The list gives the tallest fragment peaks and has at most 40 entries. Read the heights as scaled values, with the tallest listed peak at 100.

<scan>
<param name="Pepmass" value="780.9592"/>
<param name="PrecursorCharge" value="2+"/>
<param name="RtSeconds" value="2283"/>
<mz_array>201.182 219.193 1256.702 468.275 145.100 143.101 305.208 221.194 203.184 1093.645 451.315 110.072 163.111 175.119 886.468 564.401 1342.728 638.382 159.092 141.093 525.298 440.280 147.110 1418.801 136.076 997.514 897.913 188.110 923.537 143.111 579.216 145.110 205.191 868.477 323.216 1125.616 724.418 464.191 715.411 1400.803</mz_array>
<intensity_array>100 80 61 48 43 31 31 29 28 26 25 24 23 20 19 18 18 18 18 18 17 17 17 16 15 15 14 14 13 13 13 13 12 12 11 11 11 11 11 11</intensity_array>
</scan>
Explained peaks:
y2 +K[iTRAQ8plex]L: 564.401
y5 +TEE: 923.537
y7 +GL: 1093.645
b1 +[iTRAQ8plex]-Y: 468.275
b2 +G: 525.298
b3 +L: 638.382
b5 +TE: 868.477
b6 +E: 997.514
b7++ +K[iTRAQ8plex]: 715.411
a1: 440.280
Imm-Y: 136.076
Peptide call: [iTRAQ8plex]-YGLTEEK[iTRAQ8plex]L
Chance of being right: 99%
Elemental formula: C57[13C]14H117N15[15N]2O21
Calculated mass: 1559.9020 Da
Precursor mass error: +1.2 ppm
Share of listed intensity explained: 22%
Observed mass: 1559.904 Da

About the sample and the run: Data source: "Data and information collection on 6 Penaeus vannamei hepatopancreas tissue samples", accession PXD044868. Taxon: Penaeus vannamei. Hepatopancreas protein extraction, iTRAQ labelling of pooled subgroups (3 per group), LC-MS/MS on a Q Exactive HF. Digestion enzyme: trypsin. Instrument: Q Exactive HF.